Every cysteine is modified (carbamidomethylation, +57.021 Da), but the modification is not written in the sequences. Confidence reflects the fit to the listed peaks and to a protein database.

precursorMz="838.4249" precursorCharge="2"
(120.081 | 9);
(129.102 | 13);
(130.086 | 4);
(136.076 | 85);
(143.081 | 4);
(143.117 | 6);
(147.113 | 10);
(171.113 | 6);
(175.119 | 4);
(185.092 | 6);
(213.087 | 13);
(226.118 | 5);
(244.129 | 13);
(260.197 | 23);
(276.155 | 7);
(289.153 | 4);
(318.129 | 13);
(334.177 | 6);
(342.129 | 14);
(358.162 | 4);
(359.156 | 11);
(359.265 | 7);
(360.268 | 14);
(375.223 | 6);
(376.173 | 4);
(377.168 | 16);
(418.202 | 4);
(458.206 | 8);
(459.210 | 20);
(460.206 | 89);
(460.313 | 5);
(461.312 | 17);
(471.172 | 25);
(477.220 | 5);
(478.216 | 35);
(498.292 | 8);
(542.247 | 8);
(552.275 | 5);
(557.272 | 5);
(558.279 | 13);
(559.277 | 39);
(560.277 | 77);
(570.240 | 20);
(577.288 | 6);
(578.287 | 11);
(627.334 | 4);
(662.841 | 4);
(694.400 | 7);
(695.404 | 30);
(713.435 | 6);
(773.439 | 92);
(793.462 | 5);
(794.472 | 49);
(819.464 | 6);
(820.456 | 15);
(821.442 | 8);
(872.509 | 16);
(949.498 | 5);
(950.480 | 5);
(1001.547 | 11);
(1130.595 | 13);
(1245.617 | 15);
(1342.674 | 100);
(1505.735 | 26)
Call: GLYPDEEVPTSLVEK 0.99
Mods: none
Elemental formula: C75H118N16O27
Precursor error: +0.0 ppm
Intensity explained: 44%
Backbone bonds with an ion: 10 of 14
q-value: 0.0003
Neutral mass: 1674.835 Da
Matched peaks: 147.11 (y1) | 276.16 (y2) | 375.22 (y3) | 773.44 (y7) | 872.51 (y8) | 1001.55 (y9) | 1130.60 (y10) | 1245.62 (y11) | 1342.67 (y12) | 1505.74 (y13) | 171.11 (b2) | 334.18 (b3) | 129.10 (y1-H2O) | 130.09 (y1-NH3) | 662.84 (y12-H2O^2+) | 143.12 (a2) | 342.13 (int. PDE) | 358.16 (int. EEV) | 471.17 (int. PDEE) | 498.29 (int. PTSLV) | 570.24 (int. PDEEV) | 627.33 (int. PTSLVE) | 136.08 (immonium Y)

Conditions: The sample derives from Nematostella vectensis. Cleaved with trypsin. Acquisition instrument: Q Exactive. Fragments with a clear isotope pattern were recalculated as singly charged ions.